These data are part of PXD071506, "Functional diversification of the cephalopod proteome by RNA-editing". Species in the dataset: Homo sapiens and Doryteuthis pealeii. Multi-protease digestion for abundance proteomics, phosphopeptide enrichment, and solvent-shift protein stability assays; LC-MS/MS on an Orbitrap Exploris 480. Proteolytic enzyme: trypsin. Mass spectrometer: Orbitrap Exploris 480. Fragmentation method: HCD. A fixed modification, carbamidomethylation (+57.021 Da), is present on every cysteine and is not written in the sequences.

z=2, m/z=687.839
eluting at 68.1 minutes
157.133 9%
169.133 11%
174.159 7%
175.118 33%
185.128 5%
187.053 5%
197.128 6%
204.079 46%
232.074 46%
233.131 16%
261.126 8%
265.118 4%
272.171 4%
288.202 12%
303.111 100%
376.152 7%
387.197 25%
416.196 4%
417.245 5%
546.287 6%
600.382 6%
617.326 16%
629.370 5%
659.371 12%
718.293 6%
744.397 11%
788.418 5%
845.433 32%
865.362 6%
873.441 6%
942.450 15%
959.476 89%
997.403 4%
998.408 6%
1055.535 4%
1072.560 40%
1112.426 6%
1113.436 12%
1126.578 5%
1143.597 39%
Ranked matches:
1. CAAINGELEELR | near certain, 99%
Cleavages seen: 10 of 11
Order taken from the database: C1-A2
Matched peaks: [(303.111, "b(3)"), (959.476, "y(8)"), (232.074, "b(2)"), (204.079, "a(2)"), (1072.560, "y(9)"), (1143.597, "y(10)"), (175.118, "y(1)"), (845.433, "y(7)"), (942.450, "y(8)-NH3"), (659.371, "y(5)"), (288.202, "y(2)"), (157.133, "int(AI-CO)"), (546.287, "y(4)"), (788.418, "y(6)"), (1126.578, "y(10)-NH3"), (417.245, "y(3)"), (185.128, "int(AI)"), (416.196, "b(4)"), (1055.535, "y(9)-NH3")]